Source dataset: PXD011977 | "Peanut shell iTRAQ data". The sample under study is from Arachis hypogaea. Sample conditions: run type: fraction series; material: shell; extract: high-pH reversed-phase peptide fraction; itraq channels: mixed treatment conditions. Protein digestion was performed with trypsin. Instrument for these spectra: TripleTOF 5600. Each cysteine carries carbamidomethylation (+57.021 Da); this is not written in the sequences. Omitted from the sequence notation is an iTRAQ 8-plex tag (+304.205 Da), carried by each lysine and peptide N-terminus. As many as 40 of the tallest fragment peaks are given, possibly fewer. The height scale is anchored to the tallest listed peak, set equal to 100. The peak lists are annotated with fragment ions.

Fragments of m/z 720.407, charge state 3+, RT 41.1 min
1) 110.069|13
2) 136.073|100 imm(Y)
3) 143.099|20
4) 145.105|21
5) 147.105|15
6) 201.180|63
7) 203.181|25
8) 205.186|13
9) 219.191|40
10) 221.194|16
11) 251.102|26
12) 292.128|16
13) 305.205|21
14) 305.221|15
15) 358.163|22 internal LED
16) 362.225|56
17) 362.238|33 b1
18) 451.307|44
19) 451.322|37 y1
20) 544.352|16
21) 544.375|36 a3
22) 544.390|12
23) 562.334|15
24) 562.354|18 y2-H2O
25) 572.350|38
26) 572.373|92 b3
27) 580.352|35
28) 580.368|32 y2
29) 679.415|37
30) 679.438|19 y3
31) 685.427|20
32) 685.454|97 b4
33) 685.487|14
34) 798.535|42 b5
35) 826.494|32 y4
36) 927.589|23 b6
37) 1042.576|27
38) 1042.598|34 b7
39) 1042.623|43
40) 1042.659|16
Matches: {"GPILLEDYQFVEK": "99%"}
Modifications: only the fixed ones
Molecular formula: C87[13C]14H159N21[15N]2O28
Theoretical neutral mass: 2158.2135 Da
Matched intensity: 48%
Cleavages seen: 10 of 12
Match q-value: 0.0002
Source protein: Catalase (Ahy_A08g037744, A0A445BRP0)
Location: 38-50
Protein's organism: Arachis hypogaea
Residues whose order the peaks leave open: P2-I3, Y8-Q9